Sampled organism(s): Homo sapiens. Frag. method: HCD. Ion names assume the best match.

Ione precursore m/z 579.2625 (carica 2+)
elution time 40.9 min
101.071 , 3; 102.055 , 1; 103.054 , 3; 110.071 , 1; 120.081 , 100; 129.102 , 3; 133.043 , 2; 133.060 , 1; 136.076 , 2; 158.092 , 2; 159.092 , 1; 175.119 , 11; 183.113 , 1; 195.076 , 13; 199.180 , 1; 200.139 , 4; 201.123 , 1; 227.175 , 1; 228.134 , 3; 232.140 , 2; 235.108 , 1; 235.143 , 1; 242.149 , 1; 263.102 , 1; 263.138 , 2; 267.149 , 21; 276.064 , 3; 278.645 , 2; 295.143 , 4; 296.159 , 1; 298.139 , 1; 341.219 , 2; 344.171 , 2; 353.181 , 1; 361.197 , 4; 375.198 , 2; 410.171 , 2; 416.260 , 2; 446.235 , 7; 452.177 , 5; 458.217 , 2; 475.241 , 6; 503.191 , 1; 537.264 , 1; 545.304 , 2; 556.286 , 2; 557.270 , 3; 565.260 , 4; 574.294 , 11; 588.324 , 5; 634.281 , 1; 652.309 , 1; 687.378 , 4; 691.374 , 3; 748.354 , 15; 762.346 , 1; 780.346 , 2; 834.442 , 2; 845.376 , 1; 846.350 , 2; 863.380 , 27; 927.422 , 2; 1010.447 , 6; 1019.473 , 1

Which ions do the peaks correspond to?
[(175.119, "y1 +R"), (361.197, "y2 +W"), (475.241, "y3 +N"), (588.324, "y4 +L"), (748.354, "y5 +C(cam)"), (863.380, "y6 +D"), (1010.447, "y7 +F"), (295.143, "b2 +FF"), (410.171, "b3 +D"), (158.092, "y1-NH3"), (344.171, "y2-NH3"), (458.217, "y3-NH3"), (845.376, "y6-H2O"), (846.350, "y6-NH3"), (267.149, "a2"), (200.139, "int LN-CO"), (228.134, "int LN"), (235.108, "int FD-CO"), (263.102, "int FD"), (276.064, "int DC(cam)"), (503.191, "int DC(cam)LN"), (120.081, "immonium F"), (133.043, "immonium C(cam)"), (159.092, "immonium W")]

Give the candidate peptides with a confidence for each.
FFDC(cam)LNWR
Match probability: 0.99

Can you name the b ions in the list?
b2 and b3.

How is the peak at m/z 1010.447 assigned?
You are looking at y7 at m/z 1010.447, which corresponds to the last 7 residues (FDCLNWR), charge 1+.

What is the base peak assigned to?
The peak at m/z 120.081 is assigned to immonium F, which represents the immonium ion of phenylalanine.

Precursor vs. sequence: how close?
Using the theoretical m/z of 579.2635, one obtains an error of -1.7 ppm.